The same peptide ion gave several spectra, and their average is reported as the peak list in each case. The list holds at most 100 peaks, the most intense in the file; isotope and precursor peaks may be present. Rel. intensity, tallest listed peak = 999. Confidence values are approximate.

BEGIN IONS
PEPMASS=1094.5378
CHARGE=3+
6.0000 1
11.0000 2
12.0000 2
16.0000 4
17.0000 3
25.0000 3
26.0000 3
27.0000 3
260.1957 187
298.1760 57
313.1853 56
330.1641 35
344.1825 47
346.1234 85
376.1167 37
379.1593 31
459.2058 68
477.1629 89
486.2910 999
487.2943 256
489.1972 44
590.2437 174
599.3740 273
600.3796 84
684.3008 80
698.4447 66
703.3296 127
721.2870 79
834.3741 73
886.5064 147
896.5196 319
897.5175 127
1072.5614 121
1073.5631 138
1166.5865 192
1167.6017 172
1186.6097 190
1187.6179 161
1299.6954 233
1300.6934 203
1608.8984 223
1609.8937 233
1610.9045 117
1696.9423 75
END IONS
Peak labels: 260.1957 -> y2, 486.2910 -> y4, 599.3740 -> y5, 698.4447 -> y6, 886.5064 -> y8, 1072.5614 -> y10, 1186.6097 -> y11, 1299.6954 -> y12, 1608.8984 -> y15, 376.1167 -> b3, 489.1972 -> b4, 298.1760 -> internal SPL, 313.1853 -> internal LAQ, 344.1825 -> internal ETL, 379.1593 -> internal QYS, 487.2943 -> y4 M+1, 600.3796 -> y5 M+1, 1073.5631 -> y10 M+1, 1187.6179 -> y11 M+1, 1300.6934 -> y12 M+1, 1609.8937 -> y15 M+1, 1610.9045 -> y15 M+2
Suggested sequence: DEMLM(ox)SASETLAQYSPLVLNGEGMVLPELK (prob. 0.85); or DEM(ox)LMSASETLAQYSPLVLNGEGMVLPELK (prob. 0.05)
Positional isomers that this scan does not fully resolve.
PTMs: oxidation on M5
Formula: C142H233N33O49S3
Intensity explained: 69%
Bond coverage: 11 of 29
Protein match: NAD-dependent malic enzyme (maeA, P26616)
Protein positions: 484-513
Taxon: Escherichia coli
Residues whose order the peaks leave open: D1-M3, M5-S15, P16-V18, G21-E22, G23-M24, P27-E28, L29-K30

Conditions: Species: Escherichia coli. Fragmentation method: HCD.